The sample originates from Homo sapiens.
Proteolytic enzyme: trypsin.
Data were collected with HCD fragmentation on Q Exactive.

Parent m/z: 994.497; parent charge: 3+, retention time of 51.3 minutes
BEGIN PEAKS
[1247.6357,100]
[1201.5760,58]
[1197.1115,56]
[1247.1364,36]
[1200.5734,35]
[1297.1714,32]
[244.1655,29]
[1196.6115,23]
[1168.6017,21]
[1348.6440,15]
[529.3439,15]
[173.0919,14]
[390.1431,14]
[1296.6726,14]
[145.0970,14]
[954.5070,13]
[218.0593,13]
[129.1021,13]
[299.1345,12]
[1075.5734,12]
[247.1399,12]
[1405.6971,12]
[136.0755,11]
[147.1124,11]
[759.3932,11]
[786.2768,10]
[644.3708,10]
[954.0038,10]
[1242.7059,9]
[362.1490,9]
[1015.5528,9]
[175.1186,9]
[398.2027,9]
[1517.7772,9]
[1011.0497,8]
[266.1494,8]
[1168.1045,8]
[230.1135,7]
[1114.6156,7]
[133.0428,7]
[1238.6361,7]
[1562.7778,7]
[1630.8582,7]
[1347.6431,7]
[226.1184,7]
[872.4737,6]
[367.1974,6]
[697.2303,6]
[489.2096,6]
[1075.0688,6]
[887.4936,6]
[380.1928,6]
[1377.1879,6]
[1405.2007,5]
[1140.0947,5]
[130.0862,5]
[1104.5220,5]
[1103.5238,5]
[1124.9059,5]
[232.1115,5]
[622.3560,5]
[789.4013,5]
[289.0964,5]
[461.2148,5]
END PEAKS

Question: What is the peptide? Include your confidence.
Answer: TAGC(+57.02)VTGGEEIYLLC(+57.02)DKVQKDDIQIR, probability 99%

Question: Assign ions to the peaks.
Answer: 133.0428 (C(cam) immonium), 136.0755 (Y immonium), 145.0970 (a2), 173.0919 (b2), 175.1186 (y1), 230.1135 (b3), 289.0964 (AGC(+57.02) internal), 362.1490 (a4), 390.1431 (b4), 461.2148 (a5), 489.2096 (b5), 529.3439 (y4), 644.3708 (y5), 759.3932 (y6), 872.4737 (y14(2+)), 887.4936 (y7), 954.0038 (y15(2+)), 954.5070 (y15(2+) isotope), 1015.5528 (y8), 1075.0688 (y17(2+)), 1075.5734 (y17(2+) isotope), 1103.5238 (b20-NH3(2+)), 1114.6156 (y9), 1168.1045 (y19(2+)), 1168.6017 (y19(2+) isotope), 1196.6115 (y20(2+)), 1197.1115 (y20(2+) isotope), 1238.6361 (y21-NH3(2+)), 1242.7059 (y10), 1247.1364 (y21(2+)), 1247.6357 (y21(2+) isotope), 1296.6726 (y22(2+)), 1297.1714 (y22(2+) isotope), 1347.6431 (b24(2+)), 1405.2007 (y24(2+)), 1405.6971 (y24(2+) isotope), 1517.7772 (y12), 1630.8582 (y13)